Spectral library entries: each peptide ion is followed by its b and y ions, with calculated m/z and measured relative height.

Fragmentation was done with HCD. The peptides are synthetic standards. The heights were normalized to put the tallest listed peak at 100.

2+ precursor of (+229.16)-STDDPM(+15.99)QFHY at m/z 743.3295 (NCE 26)
1) m/z = 317.202, intensity = 1, label = b(1)
2) m/z = 319.140, intensity = 30, label = y(2)
3) m/z = 418.250, intensity = 1, label = b(2)
4) m/z = 466.208, intensity = 8, label = y(3)
5) m/z = 533.277, intensity = 16, label = b(3)
6) m/z = 594.267, intensity = 3, label = y(4)
7) m/z = 648.304, intensity = 100, label = b(4)
8) m/z = 652.793, intensity = 36, label = b(9)^2
9) m/z = 745.357, intensity = 3, label = b(5)
10) m/z = 838.355, intensity = 47, label = y(6)
11) m/z = 892.392, intensity = 7, label = b(6)
12) m/z = 953.382, intensity = 7, label = y(7)
13) m/z = 1020.451, intensity = 15, label = b(7)
14) m/z = 1167.519, intensity = 31, label = b(8)

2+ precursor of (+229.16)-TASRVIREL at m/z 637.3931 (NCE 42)
1) m/z = 132.102, intensity = 6, label = y(1)
2) m/z = 323.198, intensity = 20, label = b(4)^2
3) m/z = 331.218, intensity = 30, label = b(1)
4) m/z = 372.732, intensity = 8, label = b(5)^2
5) m/z = 402.255, intensity = 25, label = b(2)
6) m/z = 417.246, intensity = 15, label = y(3)
7) m/z = 429.274, intensity = 8, label = b(6)^2
8) m/z = 472.288, intensity = 7, label = y(8)^2
9) m/z = 489.287, intensity = 15, label = b(3)
10) m/z = 507.324, intensity = 100, label = b(7)^2
11) m/z = 530.330, intensity = 10, label = y(4)
12) m/z = 571.846, intensity = 55, label = b(8)^2
13) m/z = 645.388, intensity = 11, label = b(4)
14) m/z = 744.457, intensity = 4, label = b(5)
15) m/z = 785.499, intensity = 6, label = y(6)
16) m/z = 857.541, intensity = 11, label = b(6)
17) m/z = 872.531, intensity = 4, label = y(7)
18) m/z = 943.568, intensity = 11, label = y(8)

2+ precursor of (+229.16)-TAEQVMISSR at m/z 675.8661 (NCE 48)
1) m/z = 175.119, intensity = 53, label = y(1)
2) m/z = 262.151, intensity = 11, label = y(2)
3) m/z = 331.218, intensity = 28, label = b(1)
4) m/z = 349.183, intensity = 13, label = y(3)
5) m/z = 402.255, intensity = 26, label = b(2)
6) m/z = 462.267, intensity = 7, label = y(4)
7) m/z = 531.298, intensity = 57, label = b(3)
8) m/z = 593.308, intensity = 9, label = y(5)
9) m/z = 659.356, intensity = 100, label = b(4)
10) m/z = 692.376, intensity = 4, label = y(6)
11) m/z = 758.425, intensity = 34, label = b(5)
12) m/z = 820.435, intensity = 7, label = y(7)
13) m/z = 889.465, intensity = 10, label = b(6)
14) m/z = 949.477, intensity = 2, label = y(8)
15) m/z = 1020.514, intensity = 5, label = y(9)

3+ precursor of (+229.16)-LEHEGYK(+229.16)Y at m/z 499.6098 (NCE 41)
1) m/z = 182.081, intensity = 2, label = y(1)
2) m/z = 305.182, intensity = 22, label = b(3)^2
3) m/z = 343.254, intensity = 19, label = b(1)
4) m/z = 369.703, intensity = 9, label = b(4)^2
5) m/z = 398.214, intensity = 11, label = b(5)^2
6) m/z = 472.297, intensity = 100, label = b(2)
7) m/z = 513.266, intensity = 1, label = y(6)^2
8) m/z = 539.339, intensity = 23, label = y(2)
9) m/z = 609.356, intensity = 21, label = b(3)
10) m/z = 702.402, intensity = 8, label = y(3)
11) m/z = 738.398, intensity = 3, label = b(4)
12) m/z = 759.424, intensity = 21, label = y(4)
13) m/z = 795.420, intensity = 4, label = b(5)
14) m/z = 888.466, intensity = 7, label = y(5)
15) m/z = 958.483, intensity = 1, label = b(6)

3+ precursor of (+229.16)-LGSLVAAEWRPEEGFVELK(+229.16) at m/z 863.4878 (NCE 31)
1) m/z = 343.254, intensity = 16, label = b(1)
2) m/z = 376.276, intensity = 21, label = y(1)
3) m/z = 400.276, intensity = 6, label = b(2)
4) m/z = 487.308, intensity = 6, label = b(3)
5) m/z = 489.360, intensity = 16, label = y(2)
6) m/z = 600.392, intensity = 11, label = b(4)
7) m/z = 618.402, intensity = 7, label = y(3)
8) m/z = 638.853, intensity = 5, label = y(9)^2
9) m/z = 656.882, intensity = 26, label = b(10)^2
10) m/z = 699.460, intensity = 14, label = b(5)
11) m/z = 705.409, intensity = 1, label = b(11)^2
12) m/z = 716.904, intensity = 2, label = y(10)^2
13) m/z = 769.930, intensity = 16, label = b(12)^2
14) m/z = 809.943, intensity = 100, label = y(11)^2
15) m/z = 834.451, intensity = 16, label = b(13)^2
16) m/z = 841.534, intensity = 12, label = b(7)
17) m/z = 874.464, intensity = 4, label = y(12)^2
18) m/z = 909.983, intensity = 5, label = y(13)^2
19) m/z = 921.561, intensity = 14, label = y(6)
20) m/z = 936.496, intensity = 3, label = b(15)^2
21) m/z = 945.502, intensity = 13, label = y(14)^2
22) m/z = 970.577, intensity = 44, label = b(8)
23) m/z = 986.031, intensity = 4, label = b(16)^2
24) m/z = 995.036, intensity = 10, label = y(15)^2
25) m/z = 1050.552, intensity = 24, label = b(17)^2
26) m/z = 1051.578, intensity = 14, label = y(16)^2
27) m/z = 1095.094, intensity = 6, label = y(17)^2
28) m/z = 1107.094, intensity = 9, label = b(18)^2
29) m/z = 1123.605, intensity = 31, label = y(18)^2
30) m/z = 1156.656, intensity = 3, label = b(9)
31) m/z = 1179.646, intensity = 2, label = y(8)
32) m/z = 1276.699, intensity = 18, label = y(9)
33) m/z = 1312.757, intensity = 2, label = b(10)

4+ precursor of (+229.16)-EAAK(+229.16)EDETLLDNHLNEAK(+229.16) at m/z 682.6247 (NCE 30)
1) m/z = 359.213, intensity = 4, label = b(1)
2) m/z = 376.276, intensity = 17, label = y(1)
3) m/z = 429.776, intensity = 4, label = b(4)^2
4) m/z = 430.250, intensity = 3, label = b(2)
5) m/z = 447.313, intensity = 33, label = y(2)
6) m/z = 470.774, intensity = 10, label = y(6)^2
7) m/z = 494.297, intensity = 5, label = b(5)^2
8) m/z = 501.287, intensity = 2, label = b(3)
9) m/z = 527.796, intensity = 15, label = y(7)^2
10) m/z = 551.811, intensity = 30, label = b(6)^2
11) m/z = 576.355, intensity = 26, label = y(3)
12) m/z = 585.309, intensity = 2, label = y(8)^2
13) m/z = 616.332, intensity = 13, label = b(7)^2
14) m/z = 642.339, intensity = 30, label = b(13)^3
15) m/z = 666.856, intensity = 29, label = b(8)^2
16) m/z = 680.033, intensity = 11, label = b(14)^3
17) m/z = 690.398, intensity = 100, label = y(4)
18) m/z = 718.048, intensity = 10, label = b(15)^3
19) m/z = 723.398, intensity = 34, label = b(9)^2
20) m/z = 748.917, intensity = 1, label = y(11)^2
21) m/z = 761.062, intensity = 7, label = b(16)^3
22) m/z = 779.940, intensity = 16, label = b(10)^2
23) m/z = 784.741, intensity = 3, label = b(17)^3
24) m/z = 803.482, intensity = 43, label = y(5)
25) m/z = 813.438, intensity = 5, label = y(12)^2
26) m/z = 837.454, intensity = 91, label = b(11)^2
27) m/z = 870.952, intensity = 2, label = y(13)^2
28) m/z = 894.475, intensity = 87, label = b(12)^2
29) m/z = 940.541, intensity = 3, label = y(6)
30) m/z = 963.004, intensity = 4, label = b(13)^2
31) m/z = 1102.615, intensity = 1, label = b(6)
32) m/z = 1169.611, intensity = 1, label = y(8)
33) m/z = 1231.657, intensity = 1, label = b(7)
34) m/z = 1445.789, intensity = 1, label = b(9)

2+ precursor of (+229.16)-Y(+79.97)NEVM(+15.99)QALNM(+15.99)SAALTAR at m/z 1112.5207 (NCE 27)
1) m/z = 175.119, intensity = 11, label = y(1)
2) m/z = 246.156, intensity = 6, label = y(2)
3) m/z = 347.204, intensity = 15, label = y(3)
4) m/z = 460.288, intensity = 6, label = y(4)
5) m/z = 473.200, intensity = 8, label = b(1)
6) m/z = 531.325, intensity = 8, label = y(5)
7) m/z = 587.243, intensity = 3, label = b(2)
8) m/z = 602.362, intensity = 4, label = y(6)
9) m/z = 689.394, intensity = 5, label = y(7)
10) m/z = 716.285, intensity = 10, label = b(3)
11) m/z = 815.354, intensity = 14, label = b(4)
12) m/z = 836.429, intensity = 3, label = y(8)
13) m/z = 950.472, intensity = 8, label = y(9)
14) m/z = 962.389, intensity = 5, label = b(5)
15) m/z = 1063.556, intensity = 100, label = y(10)
16) m/z = 1134.594, intensity = 5, label = y(11)
17) m/z = 1161.485, intensity = 7, label = b(7)
18) m/z = 1262.652, intensity = 4, label = y(12)
19) m/z = 1274.569, intensity = 7, label = b(8)
20) m/z = 1388.612, intensity = 3, label = b(9)
21) m/z = 1409.688, intensity = 5, label = y(13)
22) m/z = 1508.756, intensity = 3, label = y(14)
23) m/z = 1751.841, intensity = 3, label = y(16)

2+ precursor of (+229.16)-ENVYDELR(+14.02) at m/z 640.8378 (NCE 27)
1) m/z = 189.135, intensity = 33, label = y(1)
2) m/z = 302.219, intensity = 100, label = y(2)
3) m/z = 359.213, intensity = 15, label = b(1)
4) m/z = 431.261, intensity = 56, label = y(3)
5) m/z = 473.256, intensity = 8, label = b(2)
6) m/z = 572.324, intensity = 16, label = b(3)
7) m/z = 709.352, intensity = 6, label = y(5)
8) m/z = 735.387, intensity = 10, label = b(4)
9) m/z = 808.420, intensity = 3, label = y(6)
10) m/z = 850.414, intensity = 63, label = b(5)
11) m/z = 922.463, intensity = 14, label = y(7)
12) m/z = 979.457, intensity = 75, label = b(6)
13) m/z = 1092.541, intensity = 20, label = b(7)

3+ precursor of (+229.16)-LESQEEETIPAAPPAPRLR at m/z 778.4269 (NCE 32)
1) m/z = 175.119, intensity = 12, label = y(1)
2) m/z = 271.182, intensity = 5, label = y(4)^2
3) m/z = 288.203, intensity = 2, label = y(2)
4) m/z = 343.254, intensity = 6, label = b(1)
5) m/z = 355.227, intensity = 3, label = y(6)^2
6) m/z = 403.753, intensity = 67, label = y(7)^2
7) m/z = 439.272, intensity = 12, label = y(8)^2
8) m/z = 472.297, intensity = 12, label = b(2)
9) m/z = 523.317, intensity = 100, label = y(10)^2
10) m/z = 541.357, intensity = 3, label = y(4)
11) m/z = 559.329, intensity = 4, label = b(3)
12) m/z = 579.859, intensity = 5, label = y(11)^2
13) m/z = 630.383, intensity = 9, label = y(12)^2
14) m/z = 687.387, intensity = 15, label = b(4)
15) m/z = 694.904, intensity = 7, label = y(13)^2
16) m/z = 709.447, intensity = 10, label = y(6)
17) m/z = 759.425, intensity = 9, label = y(14)^2
18) m/z = 806.500, intensity = 38, label = y(7)
19) m/z = 816.430, intensity = 22, label = b(5)
20) m/z = 823.947, intensity = 1, label = y(15)^2
21) m/z = 877.537, intensity = 4, label = y(8)
22) m/z = 931.492, intensity = 5, label = y(17)^2
23) m/z = 945.473, intensity = 13, label = b(6)
24) m/z = 948.574, intensity = 4, label = y(9)
25) m/z = 996.013, intensity = 3, label = y(18)^2
26) m/z = 1023.539, intensity = 1, label = b(17)^2
27) m/z = 1045.626, intensity = 37, label = y(10)
28) m/z = 1074.515, intensity = 11, label = b(7)
29) m/z = 1080.081, intensity = 3, label = b(18)^2
30) m/z = 1175.563, intensity = 17, label = b(8)
31) m/z = 1288.647, intensity = 11, label = b(9)
32) m/z = 1527.774, intensity = 1, label = b(12)

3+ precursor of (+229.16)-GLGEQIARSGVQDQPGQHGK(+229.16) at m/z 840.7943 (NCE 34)
1) m/z = 285.682, intensity = 3, label = y(3)^2
2) m/z = 287.192, intensity = 3, label = b(1)
3) m/z = 376.276, intensity = 10, label = y(1)
4) m/z = 400.276, intensity = 7, label = b(2)
5) m/z = 426.748, intensity = 17, label = y(6)^2
6) m/z = 433.297, intensity = 20, label = y(2)
7) m/z = 490.777, intensity = 7, label = y(7)^2
8) m/z = 527.814, intensity = 3, label = b(8)^2
9) m/z = 570.356, intensity = 13, label = y(3)
10) m/z = 586.340, intensity = 7, label = b(4)
11) m/z = 713.404, intensity = 7, label = b(12)^2
12) m/z = 755.436, intensity = 7, label = y(5)
13) m/z = 770.918, intensity = 100, label = b(13)^2
14) m/z = 834.947, intensity = 23, label = b(14)^2
15) m/z = 852.489, intensity = 20, label = y(6)
16) m/z = 968.022, intensity = 7, label = y(16)^2
17) m/z = 976.013, intensity = 10, label = b(17)^2
18) m/z = 980.547, intensity = 13, label = y(7)
19) m/z = 1044.543, intensity = 7, label = b(18)^2
20) m/z = 1061.054, intensity = 7, label = y(18)^2
21) m/z = 1073.054, intensity = 3, label = b(19)^2

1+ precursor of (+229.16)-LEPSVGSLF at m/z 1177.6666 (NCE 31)
1) m/z = 279.170, intensity = 1, label = y(2)
2) m/z = 343.254, intensity = 25, label = b(1)
3) m/z = 472.297, intensity = 100, label = b(2)
4) m/z = 522.292, intensity = 2, label = y(5)
5) m/z = 569.350, intensity = 6, label = b(3)
6) m/z = 656.382, intensity = 31, label = b(4)
7) m/z = 706.377, intensity = 21, label = y(7)
8) m/z = 755.450, intensity = 31, label = b(5)
9) m/z = 812.472, intensity = 21, label = b(6)
10) m/z = 835.420, intensity = 4, label = y(8)
11) m/z = 899.504, intensity = 31, label = b(7)
12) m/z = 1012.588, intensity = 30, label = b(8)

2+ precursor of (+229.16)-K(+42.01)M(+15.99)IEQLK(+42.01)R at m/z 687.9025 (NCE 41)
1) m/z = 175.119, intensity = 100, label = y(1)
2) m/z = 345.224, intensity = 11, label = y(2)
3) m/z = 395.223, intensity = 9, label = b(4)^2
4) m/z = 400.276, intensity = 93, label = b(1)
5) m/z = 458.309, intensity = 12, label = y(3)
6) m/z = 547.311, intensity = 15, label = b(2)
7) m/z = 586.367, intensity = 40, label = y(4)
8) m/z = 660.395, intensity = 9, label = b(3)
9) m/z = 715.410, intensity = 17, label = y(5)
10) m/z = 789.438, intensity = 9, label = b(4)
11) m/z = 828.494, intensity = 20, label = y(6)
12) m/z = 917.496, intensity = 8, label = b(5)
13) m/z = 1030.580, intensity = 2, label = b(6)

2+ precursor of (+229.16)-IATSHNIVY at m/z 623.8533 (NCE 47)
1) m/z = 182.081, intensity = 2, label = y(1)
2) m/z = 343.254, intensity = 16, label = b(1)
3) m/z = 370.219, intensity = 10, label = b(5)^2
4) m/z = 414.291, intensity = 22, label = b(2)
5) m/z = 427.240, intensity = 13, label = b(6)^2
6) m/z = 515.339, intensity = 43, label = b(3)
7) m/z = 602.371, intensity = 100, label = b(4)
8) m/z = 739.430, intensity = 5, label = b(5)